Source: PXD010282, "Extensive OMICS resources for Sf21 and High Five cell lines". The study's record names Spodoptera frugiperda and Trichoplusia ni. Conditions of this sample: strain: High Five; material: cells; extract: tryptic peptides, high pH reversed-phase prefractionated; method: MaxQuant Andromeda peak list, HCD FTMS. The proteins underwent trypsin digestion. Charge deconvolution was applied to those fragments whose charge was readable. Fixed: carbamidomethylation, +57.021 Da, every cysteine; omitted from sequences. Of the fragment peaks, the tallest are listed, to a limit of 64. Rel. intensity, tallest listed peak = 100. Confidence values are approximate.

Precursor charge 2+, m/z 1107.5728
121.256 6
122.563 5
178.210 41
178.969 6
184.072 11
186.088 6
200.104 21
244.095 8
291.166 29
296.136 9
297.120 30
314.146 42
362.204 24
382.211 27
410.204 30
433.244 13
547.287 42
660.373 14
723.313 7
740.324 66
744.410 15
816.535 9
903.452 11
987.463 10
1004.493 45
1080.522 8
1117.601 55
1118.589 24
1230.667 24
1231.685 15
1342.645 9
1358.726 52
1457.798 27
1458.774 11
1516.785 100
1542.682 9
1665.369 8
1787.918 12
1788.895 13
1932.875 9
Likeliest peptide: QANISNEVQILTNELNAASGK [secure]
Modified residues: none
Formula: C92H156N28O35
Matched intensity: 64%
Cleavages seen: 14 of 20
Observed mass: 2213.131 Da
Matched peaks:
186.09	internal AN
200.10	b2
244.10	internal NE
291.17	y3
296.14	b3-H2O
297.12	b3-NH3
314.15	b3
362.20	y4
410.20	b4-NH3
433.24	y5
547.29	y6
660.37	y7
740.32	b7-NH3
903.45	y9
987.46	y10-NH3
1004.49	y10
1080.52	b10-NH3
1117.60	y11
1230.67	y12
1358.73	y13
1457.80	y14
1787.92	y17